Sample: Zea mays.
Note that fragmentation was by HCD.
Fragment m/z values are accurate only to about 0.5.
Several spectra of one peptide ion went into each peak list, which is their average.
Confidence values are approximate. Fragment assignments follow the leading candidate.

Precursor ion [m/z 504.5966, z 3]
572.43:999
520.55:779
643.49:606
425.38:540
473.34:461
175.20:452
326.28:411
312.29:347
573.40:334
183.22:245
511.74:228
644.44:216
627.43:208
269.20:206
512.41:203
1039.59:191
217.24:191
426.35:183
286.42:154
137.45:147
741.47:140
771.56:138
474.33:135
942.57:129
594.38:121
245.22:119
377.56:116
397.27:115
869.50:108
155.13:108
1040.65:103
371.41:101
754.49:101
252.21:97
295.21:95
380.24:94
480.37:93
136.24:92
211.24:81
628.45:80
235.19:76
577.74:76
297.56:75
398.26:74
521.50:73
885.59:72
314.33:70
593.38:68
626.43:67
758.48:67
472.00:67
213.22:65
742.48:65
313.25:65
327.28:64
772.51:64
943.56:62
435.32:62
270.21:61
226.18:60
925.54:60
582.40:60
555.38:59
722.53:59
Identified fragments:
y1 +R: 175.20
y2 +H: 312.29
y3 +L: 425.38
y3^2: 213.22
y4 +F: 572.43
y5 +A: 643.49
y6 +Q: 771.56
y7 +N: 885.59
y8 +G: 942.57
y8^2: 472.00
y9 +P: 1039.59
y9^2: 520.55
y10^2 +D: 577.74
b2 +FP: 245.22
b4 +LD: 473.34
b6 +PG: 627.43
b6^2: 314.33
b7 +N: 741.47
b7^2: 371.41
b8 +Q: 869.50
b8^2: 435.32
y2-NH3: 295.21
y4-NH3: 555.38
y5-NH3: 626.43
y6-NH3: 754.49
y8-NH3: 925.54
a2: 217.24
y3 iso1: 426.35
b4 iso1: 474.33
y4 iso1: 573.40
b6 iso1: 628.45
y5 iso1: 644.44
b7 iso1: 742.48
y6 iso1: 772.51
y8 iso1: 943.56
y9 iso1: 1040.65
Proposed sequence: FPLDPGNQAFLHR - high
Chemical formula: C70H102N20O18
Bond coverage: 11 of 12
Order not shown by the fragments: F1-P2